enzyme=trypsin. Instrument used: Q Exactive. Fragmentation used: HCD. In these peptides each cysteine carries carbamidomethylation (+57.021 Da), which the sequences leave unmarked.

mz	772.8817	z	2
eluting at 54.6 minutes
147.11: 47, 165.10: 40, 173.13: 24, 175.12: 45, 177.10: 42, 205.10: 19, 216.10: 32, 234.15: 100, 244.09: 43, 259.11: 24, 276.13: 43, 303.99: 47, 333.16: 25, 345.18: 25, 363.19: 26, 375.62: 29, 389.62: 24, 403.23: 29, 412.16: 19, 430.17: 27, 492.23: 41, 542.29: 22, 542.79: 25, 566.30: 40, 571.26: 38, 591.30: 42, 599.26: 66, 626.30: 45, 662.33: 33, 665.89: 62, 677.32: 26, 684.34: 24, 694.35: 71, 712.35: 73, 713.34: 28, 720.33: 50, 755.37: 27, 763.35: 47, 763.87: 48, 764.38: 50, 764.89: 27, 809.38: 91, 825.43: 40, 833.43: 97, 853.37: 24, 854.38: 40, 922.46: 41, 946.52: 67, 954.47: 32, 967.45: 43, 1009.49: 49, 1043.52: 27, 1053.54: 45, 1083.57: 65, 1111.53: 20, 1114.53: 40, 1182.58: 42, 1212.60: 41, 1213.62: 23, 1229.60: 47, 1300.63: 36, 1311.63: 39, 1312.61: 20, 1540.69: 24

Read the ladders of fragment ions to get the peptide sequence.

The precursor appears at m/z 772.8817 with charge 2+; its neutral mass is 1543.749 Da.

y series (read from the C-terminus; start 19.018, water plus a proton):
y1 147.11: +128.09 = K
y2 234.15: +87.04 = S
y3 363.19: +129.04 = E
y4 492.23: +129.04 = E
y5 591.30: +99.07 = V
y7 833.43: +242.13 = possibly E + L/I, or K + N (order not shown)
y8 946.52: +113.09 = L/I
y9 1083.57: +137.05 = H
Step from the last y ion to MH+: 461.19 = a gap, not read here

Stepping through the b ions from the N-terminus, beginning from a proton (1.007):
b2 205.10: +204.09 = possibly F + G (order not shown)
b3 333.16: +128.06 = Q
b5 599.26: +266.10 = possibly E + H (order not shown)
b6 712.35: +113.09 = L/I
b7 825.43: +113.08 = L/I
b8 954.47: +129.04 = E
b9 1053.54: +99.07 = V
b10 1182.58: +129.04 = E
b11 1311.63: +129.05 = E
From the end of the b ladder to the whole peptide (MH+, less water): 215.12 = possibly K + S (order not shown)

The complement of y 1083.57 lies 129.03 from b 333.16: E

Together the steps give [gap 204.09]QEHLLEVEESK, with each open stretch written as its mass. I and L are not distinguished.

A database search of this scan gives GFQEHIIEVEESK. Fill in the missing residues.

GF weighs 204.090, for the gap of 204.09.
Peptide mass: 1543.752 Da (calculated).

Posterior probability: 99%
Ion assignments:
- y(1)+ +K, 147.11
- y(2)+ +S, 234.15
- y(3)+ +E, 363.19
- y(4)+ +E, 492.23
- y(5)+ +V, 591.30
- y(7)+ +IE, 833.43
- y(8)+ +I, 946.52
- y(9)+ +H, 1083.57
- y(9)++, 542.29
- b(2)+ +GF, 205.10
- b(3)+ +Q, 333.16
- b(5)+ +EH, 599.26
- b(6)+ +I, 712.35
- b(7)+ +I, 825.43
- b(8)+ +E, 954.47
- b(9)+ +V, 1053.54
- b(10)+ +E, 1182.58
- b(11)+ +E, 1311.63
- y(3)-H2O+, 345.18
- y(11)-NH3++, 662.33
- a(2)+, 177.10
- a(5)+, 571.26
- a(6)+, 684.34
- precursor-H2O++, 763.87
- precursor-NH3++, 764.38
- int(FQ), 276.13
- y(9)++ 13C, 542.79